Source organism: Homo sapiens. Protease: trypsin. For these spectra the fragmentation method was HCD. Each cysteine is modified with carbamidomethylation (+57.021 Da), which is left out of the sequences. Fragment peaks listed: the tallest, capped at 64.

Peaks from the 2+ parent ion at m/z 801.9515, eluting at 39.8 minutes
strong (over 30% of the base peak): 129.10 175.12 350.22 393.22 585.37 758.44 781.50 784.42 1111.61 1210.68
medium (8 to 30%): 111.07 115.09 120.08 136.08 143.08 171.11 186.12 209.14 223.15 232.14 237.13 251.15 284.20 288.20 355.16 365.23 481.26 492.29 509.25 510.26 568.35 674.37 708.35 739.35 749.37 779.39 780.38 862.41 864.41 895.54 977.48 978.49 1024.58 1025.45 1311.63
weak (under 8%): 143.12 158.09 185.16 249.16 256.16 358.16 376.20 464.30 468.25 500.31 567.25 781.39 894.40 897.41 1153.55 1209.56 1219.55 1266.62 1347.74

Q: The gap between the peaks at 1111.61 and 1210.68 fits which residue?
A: The gap equals 99.07 and corresponds to valine (V), which has a residue mass of 99.07.

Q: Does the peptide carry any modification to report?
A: Yes, report carbamylation on the N-terminus.

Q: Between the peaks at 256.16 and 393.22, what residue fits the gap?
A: Gap 137.06: histidine (H), residue mass 137.06.

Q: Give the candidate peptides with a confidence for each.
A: (+43.01)-VLHVSENPVPLTVR
Confidence: very strong

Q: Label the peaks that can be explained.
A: 115.09 a1, 143.08 b1, 158.09 y1-NH3, 175.12 y1, 209.14 internal HV-CO, 223.15 internal LH-CO, 237.13 internal HV, 251.15 internal LH, 256.16 b2, 350.22 internal LHV, 365.23 a3, 393.22 b3, 464.30 a4, 492.29 b4, 568.35 y5-NH3, 585.37 y5, 674.37 y12 2+, 781.50 y7, 895.54 y8, 1024.58 y9, 1111.61 y10, 1210.68 y11, 1347.74 y12

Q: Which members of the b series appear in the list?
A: b1, b2, b3 and b4.

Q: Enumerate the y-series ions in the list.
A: y1, y5, y7, y8, y9, y10, y11 and y12.

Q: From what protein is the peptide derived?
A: Leucine-rich repeat-containing protein 47 (LRRC47, Q8N1G4), residues 311 to 324.